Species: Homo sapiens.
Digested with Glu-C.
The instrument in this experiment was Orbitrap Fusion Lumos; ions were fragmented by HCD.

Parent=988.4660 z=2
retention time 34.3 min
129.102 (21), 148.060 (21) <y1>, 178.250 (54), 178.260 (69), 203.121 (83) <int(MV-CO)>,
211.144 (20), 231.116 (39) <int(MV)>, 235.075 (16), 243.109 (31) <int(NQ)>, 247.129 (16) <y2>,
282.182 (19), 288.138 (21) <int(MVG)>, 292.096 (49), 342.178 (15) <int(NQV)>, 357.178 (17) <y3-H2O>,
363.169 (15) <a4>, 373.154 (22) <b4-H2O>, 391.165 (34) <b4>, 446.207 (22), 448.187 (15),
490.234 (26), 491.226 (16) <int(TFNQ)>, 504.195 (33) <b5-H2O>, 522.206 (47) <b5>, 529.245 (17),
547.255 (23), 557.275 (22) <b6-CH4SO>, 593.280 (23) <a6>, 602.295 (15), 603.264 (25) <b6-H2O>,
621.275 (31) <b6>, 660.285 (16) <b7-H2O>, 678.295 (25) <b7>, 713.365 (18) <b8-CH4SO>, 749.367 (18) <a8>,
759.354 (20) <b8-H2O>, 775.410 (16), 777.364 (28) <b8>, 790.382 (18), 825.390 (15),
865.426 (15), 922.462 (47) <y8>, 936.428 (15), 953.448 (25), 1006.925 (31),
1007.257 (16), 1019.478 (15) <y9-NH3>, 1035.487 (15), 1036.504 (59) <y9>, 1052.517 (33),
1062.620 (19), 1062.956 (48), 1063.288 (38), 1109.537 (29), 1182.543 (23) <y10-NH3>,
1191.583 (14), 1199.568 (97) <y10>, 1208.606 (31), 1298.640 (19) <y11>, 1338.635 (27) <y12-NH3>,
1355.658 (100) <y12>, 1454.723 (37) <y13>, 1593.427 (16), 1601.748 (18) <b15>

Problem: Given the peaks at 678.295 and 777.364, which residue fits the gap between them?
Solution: A residue mass of 99.068, that of valine (V), matches the observed gap of 99.069.

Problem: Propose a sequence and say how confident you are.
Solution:
1. M[Oxidation]VGSMVGVYNGKTFNQVE	0.85
2. MVGSM[Oxidation]VGVYNGKTFNQVE	0.15